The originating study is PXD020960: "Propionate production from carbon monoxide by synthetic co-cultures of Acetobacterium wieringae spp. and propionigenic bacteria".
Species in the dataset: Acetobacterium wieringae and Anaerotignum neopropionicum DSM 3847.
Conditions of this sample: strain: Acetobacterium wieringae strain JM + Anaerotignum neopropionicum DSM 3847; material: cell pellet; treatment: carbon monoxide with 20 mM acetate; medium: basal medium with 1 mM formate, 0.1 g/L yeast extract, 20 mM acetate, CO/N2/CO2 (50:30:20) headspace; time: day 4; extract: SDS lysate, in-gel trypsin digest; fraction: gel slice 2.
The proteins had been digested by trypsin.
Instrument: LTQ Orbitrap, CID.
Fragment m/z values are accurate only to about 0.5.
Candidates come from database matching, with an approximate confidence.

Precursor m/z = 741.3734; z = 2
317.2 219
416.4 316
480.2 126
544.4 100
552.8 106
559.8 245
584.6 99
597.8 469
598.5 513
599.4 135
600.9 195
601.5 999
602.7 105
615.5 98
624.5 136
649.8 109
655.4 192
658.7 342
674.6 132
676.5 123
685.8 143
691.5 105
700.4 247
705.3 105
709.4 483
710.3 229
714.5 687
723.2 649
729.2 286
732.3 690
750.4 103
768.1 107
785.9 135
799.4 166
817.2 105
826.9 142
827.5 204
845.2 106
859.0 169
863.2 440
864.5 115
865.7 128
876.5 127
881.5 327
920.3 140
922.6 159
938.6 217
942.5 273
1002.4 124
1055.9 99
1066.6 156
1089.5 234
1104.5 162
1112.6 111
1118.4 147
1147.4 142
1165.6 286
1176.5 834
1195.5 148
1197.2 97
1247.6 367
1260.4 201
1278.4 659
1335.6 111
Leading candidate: M(ox)SASM(ox)DLIGQVLGK
Confidence: high
Calculated mass: 1480.7266 Da
Share of listed intensity explained: 49%
Bond coverage: 12 of 13
Precursor neutral mass: 1480.732 Da
Residues the ladder does not order: M1-S2
Fragment ions: y3 317.2, y4 416.4, y5 544.4, y6 601.5, y6 isotope 602.7, y12(2+) 624.5, b6 655.4, y7 714.5, parent-H2O(2+) 732.3, b7-H2O 750.4, y8 827.5, b8 881.5, b9-H2O 920.3, b9 938.6, y9 942.5, b10 1066.6, y10 1089.5, b11-H2O 1147.4, b11 1165.6, y11 1176.5, y12 1247.6, b12 1278.4, b13 1335.6